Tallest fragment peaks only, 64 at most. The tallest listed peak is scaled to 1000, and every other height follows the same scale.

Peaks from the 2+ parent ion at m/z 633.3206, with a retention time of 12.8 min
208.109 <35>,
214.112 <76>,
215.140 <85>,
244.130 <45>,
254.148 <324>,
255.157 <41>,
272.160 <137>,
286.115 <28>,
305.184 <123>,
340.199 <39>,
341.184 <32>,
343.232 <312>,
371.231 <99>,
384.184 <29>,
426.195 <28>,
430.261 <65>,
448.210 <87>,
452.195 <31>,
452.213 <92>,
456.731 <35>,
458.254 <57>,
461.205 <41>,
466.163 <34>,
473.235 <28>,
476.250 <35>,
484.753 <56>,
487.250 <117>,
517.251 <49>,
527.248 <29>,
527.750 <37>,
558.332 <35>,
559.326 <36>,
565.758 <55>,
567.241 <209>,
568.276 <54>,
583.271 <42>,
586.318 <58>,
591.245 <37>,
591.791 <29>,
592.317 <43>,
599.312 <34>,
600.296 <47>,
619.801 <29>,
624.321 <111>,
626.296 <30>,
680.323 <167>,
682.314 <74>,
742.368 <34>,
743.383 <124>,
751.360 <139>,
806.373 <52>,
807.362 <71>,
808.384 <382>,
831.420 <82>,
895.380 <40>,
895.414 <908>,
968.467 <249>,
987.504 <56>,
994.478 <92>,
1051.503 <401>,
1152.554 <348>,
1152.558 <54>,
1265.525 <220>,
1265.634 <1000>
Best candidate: LTGVSGALDM(+15.99)TGK
Assignment confidence: 99%
PTMs: oxidation on M10
Elemental formula: C52H92N14O20S
Precursor mass error: -5.3 ppm
Share of listed intensity explained: 69%
Species: Akkermansia muciniphila
Observed mass: 1264.627 Da
Order not shown by the fragments: T11-K13
Assignments:
y3 +TGK 305.18
y4 +M(+15.99) 452.21
y5 +D 567.24
y6 +L 680.32
y7 +A 751.36
y8 +G 808.38
y9 +S 895.41
y9++ 448.21
y10 +V 994.48
y11 +G 1051.50
y12 +T 1152.56
b2 +LT 215.14
b3 +G 272.16
b4 +V 371.23
b5 +S 458.25
b7 +GA 586.32
y9-CH4SO 831.42
y11-CH4SO 987.50
y11-H2O++ 517.25
y12-NH3++ 568.28
b3-H2O 254.15
a4 343.23
a5 430.26
p-H2O++ 624.32
p 1265.63
int(GVS) 244.13

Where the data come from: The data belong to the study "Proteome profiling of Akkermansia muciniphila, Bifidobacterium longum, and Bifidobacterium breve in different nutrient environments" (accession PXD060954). Species: Akkermansia muciniphila ATCC BAA-835. Sample conditions: strain: ATCC BAA-835; treatment: monoculture; medium: BHI base medium; material: cell pellet; time: 24 h. The proteins had been digested by trypsin. Instrument = timsTOF Pro.